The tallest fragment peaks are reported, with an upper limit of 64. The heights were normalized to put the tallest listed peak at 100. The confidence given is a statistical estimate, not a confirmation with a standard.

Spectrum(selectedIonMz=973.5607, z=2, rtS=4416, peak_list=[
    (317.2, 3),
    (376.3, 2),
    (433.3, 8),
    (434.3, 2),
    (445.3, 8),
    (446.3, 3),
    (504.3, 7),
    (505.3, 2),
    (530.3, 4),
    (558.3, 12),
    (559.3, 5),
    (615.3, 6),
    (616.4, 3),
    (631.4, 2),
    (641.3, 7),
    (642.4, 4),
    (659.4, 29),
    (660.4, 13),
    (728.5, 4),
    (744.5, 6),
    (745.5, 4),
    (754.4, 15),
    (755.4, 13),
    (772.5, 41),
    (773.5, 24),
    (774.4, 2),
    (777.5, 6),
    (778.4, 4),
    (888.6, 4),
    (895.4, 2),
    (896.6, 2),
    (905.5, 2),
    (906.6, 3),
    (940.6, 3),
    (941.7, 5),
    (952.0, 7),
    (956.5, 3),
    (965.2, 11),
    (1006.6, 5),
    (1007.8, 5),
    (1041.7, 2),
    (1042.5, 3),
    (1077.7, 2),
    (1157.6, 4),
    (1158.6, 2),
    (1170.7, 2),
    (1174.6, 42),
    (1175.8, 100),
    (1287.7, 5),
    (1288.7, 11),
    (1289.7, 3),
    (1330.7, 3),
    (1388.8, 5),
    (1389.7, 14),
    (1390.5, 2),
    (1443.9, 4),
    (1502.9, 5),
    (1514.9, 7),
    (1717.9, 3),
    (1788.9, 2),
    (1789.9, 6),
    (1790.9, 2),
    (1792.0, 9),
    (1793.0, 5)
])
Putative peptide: (+229.16)-SQLTLPATQC(+57.02)LAGK(+229.16)
Est. probability: 99%
Observed mass: 1945.107 Da
Explained peaks: {"376.3": "y1+", "433.3": "y2+", "504.3": "y3+", "777.5": "y5+", "905.5": "y6+", "1006.6": "y7+", "1077.7": "y8+", "1174.6": "y9+", "1287.7": "y10+", "1388.8": "y11+", "317.2": "b1+", "445.3": "b2+", "558.3": "b3+", "659.4": "b4+", "772.5": "b5+", "940.6": "b7+", "1041.7": "b8+", "1157.6": "y9-NH3+", "641.3": "b4-H2O+", "754.4": "b5-H2O+", "530.3": "a3+", "631.4": "a4+", "744.5": "a5+", "434.3": "y2+ isotope", "446.3": "b2+ isotope", "505.3": "y3+ isotope", "559.3": "b3+ isotope", "660.4": "b4+ isotope", "773.5": "b5+ isotope", "1158.6": "y9-NH3+ isotope"}

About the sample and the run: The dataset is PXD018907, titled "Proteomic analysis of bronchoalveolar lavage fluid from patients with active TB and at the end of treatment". Organism(s): Homo sapiens. Digestion of the proteins employed trypsin. Instrument = Orbitrap Fusion Lumos; fragmentation = CID. Fragment m/z values are accurate only to about 0.5.